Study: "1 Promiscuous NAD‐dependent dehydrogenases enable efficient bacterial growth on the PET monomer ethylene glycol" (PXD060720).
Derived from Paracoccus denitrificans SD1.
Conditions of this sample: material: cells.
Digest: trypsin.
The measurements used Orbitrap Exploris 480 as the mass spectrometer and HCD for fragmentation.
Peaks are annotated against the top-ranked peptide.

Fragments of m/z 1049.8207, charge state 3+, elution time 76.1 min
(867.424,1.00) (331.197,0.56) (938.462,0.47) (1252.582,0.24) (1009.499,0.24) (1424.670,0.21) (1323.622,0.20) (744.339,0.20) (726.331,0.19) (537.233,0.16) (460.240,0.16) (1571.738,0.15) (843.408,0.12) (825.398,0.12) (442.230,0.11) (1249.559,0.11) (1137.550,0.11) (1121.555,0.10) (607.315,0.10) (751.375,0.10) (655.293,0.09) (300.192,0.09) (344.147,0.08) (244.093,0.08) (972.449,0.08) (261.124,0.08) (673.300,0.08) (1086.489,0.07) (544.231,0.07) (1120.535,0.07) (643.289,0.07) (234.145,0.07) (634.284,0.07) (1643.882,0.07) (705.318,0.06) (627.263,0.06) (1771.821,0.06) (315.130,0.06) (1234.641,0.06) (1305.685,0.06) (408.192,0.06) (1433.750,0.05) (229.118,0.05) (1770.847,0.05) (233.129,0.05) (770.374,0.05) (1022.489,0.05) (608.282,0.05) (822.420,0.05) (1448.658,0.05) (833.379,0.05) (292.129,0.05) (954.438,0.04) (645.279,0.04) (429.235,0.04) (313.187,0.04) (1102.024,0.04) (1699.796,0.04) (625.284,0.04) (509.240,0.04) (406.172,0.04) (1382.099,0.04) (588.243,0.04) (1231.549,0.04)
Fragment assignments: y2 234.145 | y3 331.197 | y4 460.240 | y5 607.315 | y6 770.374 | y7 867.424 | y8 938.462 | y9 1009.499 | y10 1137.550 | y11 1252.582 | y12 1323.622 | y13 1424.670 | y14 1571.738 | y15 1699.796 | y16 1770.847 | b3 300.192 | b4 429.235 | b6 673.300 | b7 744.339 | b8 843.408 | b9 972.449 | b10 1086.489 | b11 1249.559 | b13 1448.658 | y3-H2O 313.187 | y4-H2O 442.230 | y10-NH3 1120.535 | b6-H2O 655.293 | b7-H2O 726.331 | b8-H2O 825.398 | b9-H2O 954.438 | b11-H2O 1231.549 | int(VE) 229.118 | int(PY-CO) 233.129 | int(EN) 244.093 | int(PY) 261.124 | int(YQ) 292.129 | int(ADQ) 315.130 | int(VED) 344.147 | int(NYQ) 406.172 | int(PYF) 408.192 | int(PYFE) 537.233 | int(PYFEP) 634.284
Proposed sequence: TVVEDEAVENYQAQFTADQAAPYFEPSK [very strong, 99%]
Modifications: none; Calculated monoisotopic mass: 3146.4357 Da; Precursor mass error: +1.5 ppm; Matched intensity: 83%; Bond coverage: 23 of 27; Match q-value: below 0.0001; Source protein: Transcription termination/antitermination protein NusA (nusA, A1B585)